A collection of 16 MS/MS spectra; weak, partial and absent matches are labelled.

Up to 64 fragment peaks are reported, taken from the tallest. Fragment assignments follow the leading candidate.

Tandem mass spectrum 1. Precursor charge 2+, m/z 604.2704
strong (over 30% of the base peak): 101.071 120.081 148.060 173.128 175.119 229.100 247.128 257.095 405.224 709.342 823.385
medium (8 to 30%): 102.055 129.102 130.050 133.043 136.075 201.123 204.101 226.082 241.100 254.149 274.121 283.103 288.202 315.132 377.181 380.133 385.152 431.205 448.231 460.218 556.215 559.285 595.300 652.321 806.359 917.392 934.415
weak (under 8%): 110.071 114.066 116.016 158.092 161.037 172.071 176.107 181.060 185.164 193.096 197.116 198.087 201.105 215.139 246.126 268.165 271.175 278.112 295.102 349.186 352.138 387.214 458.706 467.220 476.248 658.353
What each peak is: 175.12 y1, 288.20 y2, 448.23 y3, 595.30 y4, 652.32 y5, 709.34 y6, 823.39 y7, 934.42 y8, 274.12 b2, 385.15 b3, 556.22 b5, 158.09 y1-NH3, 271.18 y2-NH3, 431.21 y3-NH3, 806.36 y7-NH3, 917.39 y8-NH3, 133.04 a1, 246.13 a2, 283.10 int. Q(-17.03)NG, 120.08 Imm-F
Peptide candidates: {"C(+57.02)LQ(-17.03)NGGFC(+57.02)LR": "75%"}

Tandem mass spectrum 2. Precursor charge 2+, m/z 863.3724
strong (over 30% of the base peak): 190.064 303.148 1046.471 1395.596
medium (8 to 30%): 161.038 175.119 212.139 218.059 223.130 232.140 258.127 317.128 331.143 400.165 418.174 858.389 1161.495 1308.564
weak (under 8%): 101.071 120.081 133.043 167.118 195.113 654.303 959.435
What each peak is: 175.12 y1, 232.14 y2, 654.30 y5, 858.39 y7, 959.44 y8, 1046.47 y9, 1161.50 y10, 1308.56 y11, 1395.60 y12, 218.06 b1, 331.14 b2, 418.17 b3, 400.17 b3-H2O, 190.06 a1, 303.15 a2, 120.08 Imm-F, 133.04 Imm-C(cam)
Peptide candidates: {"(+57.02)-C(+57.02)ISFDSTGFC(+57.02)YVGR": "70%"}

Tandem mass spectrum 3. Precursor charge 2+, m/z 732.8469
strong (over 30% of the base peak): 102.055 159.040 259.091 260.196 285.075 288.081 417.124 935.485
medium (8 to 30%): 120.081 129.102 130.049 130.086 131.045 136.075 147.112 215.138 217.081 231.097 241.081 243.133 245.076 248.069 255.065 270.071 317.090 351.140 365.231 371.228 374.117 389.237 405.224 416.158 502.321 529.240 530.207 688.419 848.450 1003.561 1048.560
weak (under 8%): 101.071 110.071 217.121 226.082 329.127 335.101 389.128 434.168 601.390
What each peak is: 147.11 y1, 260.20 y2, 389.24 y3, 502.32 y4, 601.39 y5, 688.42 y6, 848.45 y7, 935.49 y8, 1048.56 y9, 159.04 b1, 288.08 b2, 417.12 b3, 530.21 b4, 129.10 y1-H2O, 130.09 y1-NH3, 371.23 y3-H2O, 270.07 b2-H2O, 131.05 a1, 389.13 a3, 215.14 int. EL-CO, 231.10 int. EE-CO, 241.08 int. EE-H2O, 243.13 int. EL, 248.07 int. SC(+57.02), 259.09 int. EE, 317.09 int. SC(+57.02)S-H2O, 335.10 int. SC(+57.02)S, 434.17 int. SC(+57.02)SV, 102.06 Imm-E
Peptide candidates: {"(+43.01)-DEELSC(+57.02)SVLELK": "90%"}
Bonds covered: 11 of 11

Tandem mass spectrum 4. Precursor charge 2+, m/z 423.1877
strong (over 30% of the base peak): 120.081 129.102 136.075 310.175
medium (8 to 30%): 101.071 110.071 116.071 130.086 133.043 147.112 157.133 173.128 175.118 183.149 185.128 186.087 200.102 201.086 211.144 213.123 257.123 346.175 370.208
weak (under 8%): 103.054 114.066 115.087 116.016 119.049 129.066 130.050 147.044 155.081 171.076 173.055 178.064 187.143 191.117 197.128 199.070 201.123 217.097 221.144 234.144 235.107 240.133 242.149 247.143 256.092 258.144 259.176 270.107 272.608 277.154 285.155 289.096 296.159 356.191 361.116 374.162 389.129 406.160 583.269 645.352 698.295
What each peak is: 147.11 y1, 310.18 y2, 583.27 y5, 698.30 y6, 129.10 y1-H2O, 130.09 y1-NH3, 235.11 a2, 389.13 int. DGTD, 120.08 Imm-F, 136.08 Imm-Y
Peptide candidates: {"FDGTDYK": "95%"}
Bonds covered: 4 of 6

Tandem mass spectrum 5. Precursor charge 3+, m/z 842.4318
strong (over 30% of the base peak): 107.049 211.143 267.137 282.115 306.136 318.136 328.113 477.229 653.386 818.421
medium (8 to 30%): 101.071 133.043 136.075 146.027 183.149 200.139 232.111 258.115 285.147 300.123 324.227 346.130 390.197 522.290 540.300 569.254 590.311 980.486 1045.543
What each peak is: 390.20 y3, 477.23 y4, 590.31 y5, 818.42 y7, 1045.54 y9, 211.14 b2, 324.23 b3, 540.30 b5, 653.39 b6, 980.49 b9, 522.29 b5-H2O, 183.15 a2, 328.11 int. PDD, 569.25 int. PDDLQ, 101.07 Imm-Q, 133.04 Imm-C(cam)
Peptide candidates: {"PLISELPDDLQC(+57.02)VNIDLLSNEK": "90%"}
Bonds covered: 10 of 21

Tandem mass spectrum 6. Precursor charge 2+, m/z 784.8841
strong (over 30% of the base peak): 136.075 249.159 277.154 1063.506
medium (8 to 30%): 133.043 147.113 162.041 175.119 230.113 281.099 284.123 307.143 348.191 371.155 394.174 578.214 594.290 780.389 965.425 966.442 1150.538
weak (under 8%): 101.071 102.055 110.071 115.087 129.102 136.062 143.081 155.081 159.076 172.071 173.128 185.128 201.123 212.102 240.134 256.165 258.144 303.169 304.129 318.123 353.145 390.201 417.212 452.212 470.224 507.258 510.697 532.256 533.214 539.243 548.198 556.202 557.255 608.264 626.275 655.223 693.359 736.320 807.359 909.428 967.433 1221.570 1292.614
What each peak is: 147.11 y1, 307.14 y2, 394.17 y3, 507.26 y4, 594.29 y5, 693.36 y6, 780.39 y7, 909.43 y8, 1063.51 y10, 532.26 y10²⁺, 1150.54 y11, 1221.57 y12, 1292.61 y13, 277.15 b2, 348.19 b3, 129.10 y1-H2O, 249.16 a2, 115.09 int. AA-CO, 143.08 int. AA, 155.08 int. PG, 159.08 int. AS, 173.13 int. SI-CO, 185.13 int. LA, 201.12 int. SI, 212.10 int. AAS-H2O, 230.11 int. AAS, 256.17 int. LAA, 284.12 int. PGE, 371.16 int. SPGE, 470.22 int. PGESV, 557.26 int. PGESVS, 102.06 Imm-E, 133.04 Imm-C(cam), 136.08 Imm-Y
Peptide candidates: {"YLAASPGESVSISC(+57.02)K": "99%"}
Bonds covered: 12 of 14

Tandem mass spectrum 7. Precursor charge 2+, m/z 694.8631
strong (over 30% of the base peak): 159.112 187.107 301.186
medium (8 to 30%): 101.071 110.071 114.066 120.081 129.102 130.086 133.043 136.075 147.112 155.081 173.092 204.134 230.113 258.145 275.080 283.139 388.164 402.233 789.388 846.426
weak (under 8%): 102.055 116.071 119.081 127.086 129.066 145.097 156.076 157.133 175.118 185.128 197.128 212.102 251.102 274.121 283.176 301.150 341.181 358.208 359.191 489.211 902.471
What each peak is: 147.11 y1, 204.13 y2, 301.19 y3, 402.23 y4, 789.39 y7, 902.47 y8, 187.11 b2, 258.15 b3, 359.19 b4, 129.10 y1-H2O, 130.09 y1-NH3, 283.18 y3-H2O, 341.18 b4-H2O, 159.11 a2, 127.09 int. PG-CO, 145.10 int. AT-CO, 155.08 int. PG, 173.09 int. AT, 212.10 int. TQ-H2O, 230.11 int. TQ, 274.12 int. IC(+57.02), 275.08 int. C(+57.02)N, 283.14 int. ATQ-H2O, 301.15 int. ATQ, 388.16 int. IC(+57.02)N, 489.21 int. C(+57.02)NIT, 101.07 Imm-Q, 133.04 Imm-C(cam)
Peptide candidates: {"SVATQIC(+57.02)NITPGK": "99%"}
Bonds covered: 9 of 12

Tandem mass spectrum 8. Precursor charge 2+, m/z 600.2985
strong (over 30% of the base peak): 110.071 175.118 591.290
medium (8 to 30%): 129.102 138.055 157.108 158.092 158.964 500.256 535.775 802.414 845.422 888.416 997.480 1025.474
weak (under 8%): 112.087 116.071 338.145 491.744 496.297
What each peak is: 175.12 y1, 496.30 y4, 500.26 y8²⁺, 535.78 y9²⁺, 338.15 b3, 888.42 b8, 1025.47 b9, 157.11 y1-H2O, 158.09 y1-NH3, 845.42 y7-NH3, 491.74 y8-NH3²⁺, 997.48 a9, 591.29 precursor-H2O²⁺, 110.07 Imm-H, 112.09 Imm-R-NH3
Peptide candidates: {"EAHKSEIAHR + a sodium ion in place of a proton (+21.982 Da) (site open)": "90%"}

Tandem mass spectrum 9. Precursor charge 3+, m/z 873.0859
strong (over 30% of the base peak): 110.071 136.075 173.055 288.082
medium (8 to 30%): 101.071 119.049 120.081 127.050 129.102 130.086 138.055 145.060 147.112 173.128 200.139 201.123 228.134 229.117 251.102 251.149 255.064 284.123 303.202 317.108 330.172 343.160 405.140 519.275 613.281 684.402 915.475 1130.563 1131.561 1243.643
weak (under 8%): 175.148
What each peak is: 147.11 y1, 303.20 y3, 519.28 y5, 915.48 y9, 1130.56 y11, 1243.64 y12, 173.06 b2, 288.08 b3, 129.10 y1-H2O, 130.09 y1-NH3, 145.06 a2, 173.13 int. LS-CO, 201.12 int. LS, 229.12 int. DL, 251.10 int. YS, 251.15 int. LH, 284.12 int. PAD, 317.11 int. SND, 343.16 int. NDL, 613.28 int. PADITD, 101.07 Imm-Q, 110.07 Imm-H, 136.08 Imm-Y, 1131.56 y11 M+1
Peptide candidates: {"GDDYSNDLMLLHLSQPADITDGVK": "90%"}
Bonds covered: 8 of 23

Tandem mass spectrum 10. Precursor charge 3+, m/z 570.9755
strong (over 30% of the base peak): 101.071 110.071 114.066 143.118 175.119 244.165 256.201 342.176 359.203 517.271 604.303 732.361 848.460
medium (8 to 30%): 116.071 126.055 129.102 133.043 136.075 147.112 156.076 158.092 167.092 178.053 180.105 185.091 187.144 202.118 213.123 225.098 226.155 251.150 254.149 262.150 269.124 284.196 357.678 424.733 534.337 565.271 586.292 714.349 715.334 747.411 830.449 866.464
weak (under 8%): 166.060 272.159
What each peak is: 175.12 y1, 262.15 y2, 359.20 y3, 180.11 y3²⁺, 517.27 y5, 604.30 y6, 732.36 y7, 284.20 b2, 534.34 b4, 866.46 b8, 158.09 y1-NH3, 342.18 y3-NH3, 586.29 y6-H2O, 714.35 y7-H2O, 715.33 y7-NH3, 357.68 y7-H2O²⁺, 747.41 b7-H2O, 848.46 b8-H2O, 424.73 b8-H2O²⁺, 143.12 a1, 256.20 a2, 185.09 int. PS, 225.10 int. HS, 251.15 int. IH, 101.07 Imm-Q, 110.07 Imm-H
Peptide candidates: {"(+57.02)-LLIHSGSTLQSGTPSR": "70%"}

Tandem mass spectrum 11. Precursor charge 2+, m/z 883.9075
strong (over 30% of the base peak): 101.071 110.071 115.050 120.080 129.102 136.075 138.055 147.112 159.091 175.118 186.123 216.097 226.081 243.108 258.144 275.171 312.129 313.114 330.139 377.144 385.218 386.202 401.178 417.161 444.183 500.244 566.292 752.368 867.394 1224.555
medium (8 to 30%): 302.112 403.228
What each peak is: 147.11 y1, 275.17 y2, 403.23 y3, 566.29 y4, 752.37 y5, 867.39 y6, 1224.56 y10, 115.05 b1, 330.14 b3, 444.18 b4, 129.10 y1-H2O, 258.14 y2-NH3, 385.22 y3-H2O, 386.20 y3-NH3, 312.13 b3-H2O, 313.11 b3-NH3, 216.10 int. SQ, 243.11 int. QN, 302.11 int. DW, 401.18 int. VDW, 101.07 Imm-Q, 136.08 Imm-Y, 159.09 Imm-W
Peptide candidates: {"(+43.01)-ASQNVGSNVDWYQQK": "90%"}
Bonds covered: 10 of 14

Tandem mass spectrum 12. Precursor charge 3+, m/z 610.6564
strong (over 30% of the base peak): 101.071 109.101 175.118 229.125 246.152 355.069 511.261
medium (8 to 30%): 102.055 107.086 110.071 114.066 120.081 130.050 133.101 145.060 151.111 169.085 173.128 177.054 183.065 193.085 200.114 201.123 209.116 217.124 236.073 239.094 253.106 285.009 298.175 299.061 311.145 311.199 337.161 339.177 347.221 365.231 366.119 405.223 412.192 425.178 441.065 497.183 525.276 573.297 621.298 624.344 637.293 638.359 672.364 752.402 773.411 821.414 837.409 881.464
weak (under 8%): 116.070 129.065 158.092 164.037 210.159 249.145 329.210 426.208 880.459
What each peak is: 175.12 y1, 637.29 y5, 837.41 y7, 200.11 b1, 412.19 b3, 511.26 b4, 624.34 b5, 752.40 b6, 880.46 b7, 158.09 y1-NH3, 573.30 y5-CH4SO, 672.36 y6-CH4SO, 773.41 y7-CH4SO, 101.07 Imm-Q
Peptide candidates: {"(+43.01)-RPDVLQQLTVSIM(+15.99)DR": "85%"}
Bonds covered: 9 of 14

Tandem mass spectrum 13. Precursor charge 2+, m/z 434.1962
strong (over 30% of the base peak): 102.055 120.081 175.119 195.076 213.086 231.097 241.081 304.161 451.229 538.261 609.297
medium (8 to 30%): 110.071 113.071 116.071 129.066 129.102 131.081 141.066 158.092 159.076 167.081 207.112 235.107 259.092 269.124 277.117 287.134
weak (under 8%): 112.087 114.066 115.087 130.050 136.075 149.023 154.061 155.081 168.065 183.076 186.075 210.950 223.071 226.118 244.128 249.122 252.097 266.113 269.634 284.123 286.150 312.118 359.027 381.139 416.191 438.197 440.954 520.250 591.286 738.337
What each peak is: 175.12 y1, 304.16 y2, 451.23 y3, 538.26 y4, 269.63 y4²⁺, 609.30 y5, 738.34 y6, 259.09 b2, 158.09 y1-NH3, 286.15 y2-H2O, 287.13 y2-NH3, 520.25 y4-H2O, 591.29 y5-H2O, 241.08 b2-H2O, 312.12 b3-H2O, 102.06 a1, 231.10 a2, 131.08 int. AS-CO, 141.07 int. AS-H2O, 159.08 int. AS, 207.11 int. SF-CO, 235.11 int. SF, 249.12 int. FE-CO, 277.12 int. FE, 112.09 Imm-R-NH3, 120.08 Imm-F
Peptide candidates: {"EEASFER": "99%"}
Bonds covered: 6 of 6

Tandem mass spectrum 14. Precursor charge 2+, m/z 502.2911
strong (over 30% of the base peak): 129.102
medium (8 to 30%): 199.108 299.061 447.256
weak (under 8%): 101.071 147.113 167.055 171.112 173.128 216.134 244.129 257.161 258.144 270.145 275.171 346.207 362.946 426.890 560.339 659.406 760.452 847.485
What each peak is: 147.11 y1, 560.34 y5, 659.41 y6, 258.14 b2, 129.10 y1-H2O, 244.13 y2-NH3
Peptide candidates: {"KESVVSINK": "90%", "EKSVAAITGK": "5%"}
Bonds covered: 4 of 8

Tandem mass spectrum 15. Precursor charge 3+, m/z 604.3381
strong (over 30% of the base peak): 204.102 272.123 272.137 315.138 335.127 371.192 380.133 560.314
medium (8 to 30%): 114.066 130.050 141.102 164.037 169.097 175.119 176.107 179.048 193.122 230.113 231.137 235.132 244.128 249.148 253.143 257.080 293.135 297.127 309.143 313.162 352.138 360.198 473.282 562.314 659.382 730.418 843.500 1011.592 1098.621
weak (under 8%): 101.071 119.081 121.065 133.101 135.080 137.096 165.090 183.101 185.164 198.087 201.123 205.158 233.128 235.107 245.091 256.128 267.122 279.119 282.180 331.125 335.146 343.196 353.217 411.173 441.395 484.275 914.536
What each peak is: 175.12 y1, 360.20 y3, 473.28 y4, 560.31 y5, 659.38 y6, 730.42 y7, 843.50 y8, 914.54 y9, 1011.59 y10, 1098.62 y11, 272.12 b2, 371.19 b3, 484.28 b4, 244.13 a2, 343.20 a3, 256.13 int. SPA, 282.18 int. PAL, 353.22 int. PALA, 101.07 Imm-Q
Peptide candidates: {"(+43.01)-DIVLTQSPALAVSLGQR": "85%"}
Bonds covered: 13 of 16

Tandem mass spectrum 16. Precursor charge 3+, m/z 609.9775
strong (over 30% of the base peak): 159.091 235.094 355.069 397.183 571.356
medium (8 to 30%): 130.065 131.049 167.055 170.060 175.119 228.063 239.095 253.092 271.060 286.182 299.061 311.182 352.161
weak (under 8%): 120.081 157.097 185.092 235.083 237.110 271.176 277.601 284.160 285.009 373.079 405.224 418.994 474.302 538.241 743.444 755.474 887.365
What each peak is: 175.12 y1, 474.30 y4, 571.36 y5, 286.18 y5²⁺, 755.47 y7, 253.09 b2, 352.16 b3, 538.24 b4, 887.37 b7, 271.18 y2-NH3, 235.08 b2-H2O, 284.16 int. PSV, 120.08 Imm-F, 159.09 Imm-W
Peptide candidates: {"DHVWFSDWAIPSVIR": "99%"}
Bonds covered: 8 of 14

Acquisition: organism=Rattus norvegicus. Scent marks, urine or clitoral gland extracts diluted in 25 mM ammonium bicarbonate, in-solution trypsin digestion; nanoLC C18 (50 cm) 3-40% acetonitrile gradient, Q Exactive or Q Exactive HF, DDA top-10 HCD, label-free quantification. The digestion used trypsin.